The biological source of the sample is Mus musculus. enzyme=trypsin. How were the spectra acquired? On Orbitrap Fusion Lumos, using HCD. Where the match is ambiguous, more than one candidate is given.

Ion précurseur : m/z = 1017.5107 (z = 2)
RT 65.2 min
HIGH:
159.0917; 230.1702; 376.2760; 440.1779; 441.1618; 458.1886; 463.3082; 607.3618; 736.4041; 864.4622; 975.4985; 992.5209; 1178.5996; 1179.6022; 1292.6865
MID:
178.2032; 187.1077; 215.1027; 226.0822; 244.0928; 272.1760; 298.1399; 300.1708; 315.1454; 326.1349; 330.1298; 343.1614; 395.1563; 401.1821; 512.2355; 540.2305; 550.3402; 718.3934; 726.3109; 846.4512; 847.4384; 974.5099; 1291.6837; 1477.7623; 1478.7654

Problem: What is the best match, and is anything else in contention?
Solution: QDVDVWLWQQEGSSK[TMT6plex] (almost certain)

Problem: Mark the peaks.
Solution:
* 159.0917 = Imm-W
* 187.1077 = int(DV-CO)
* 215.1027 = int(DV)
* 226.0822 = b2-H2O
* 230.1702 = cleaved tag
* 244.0928 = b2
* 272.1760 = int(WL-CO)
* 300.1708 = int(WL)
* 315.1454 = int(WQ)
* 326.1349 = b3-NH3
* 330.1298 = int(DVD)
* 343.1614 = b3
* 376.2760 = y1
* 401.1821 = int(DVW)
* 440.1779 = b4-H2O
* 441.1618 = b4-NH3
* 458.1886 = b4
* 463.3082 = y2
* 540.2305 = b5-NH3
* 550.3402 = y3
* 607.3618 = y4
* 718.3934 = y5-H2O
* 726.3109 = b6-NH3
* 736.4041 = y5
* 846.4512 = y6-H2O
* 847.4384 = y6-NH3
* 864.4622 = y6
* 974.5099 = y7-H2O
* 975.4985 = y7-NH3
* 992.5209 = y7
* 1178.5996 = y8
* 1179.6022 = y8 M+1
* 1291.6837 = y9
* 1292.6865 = y9 M+1
* 1477.7623 = y10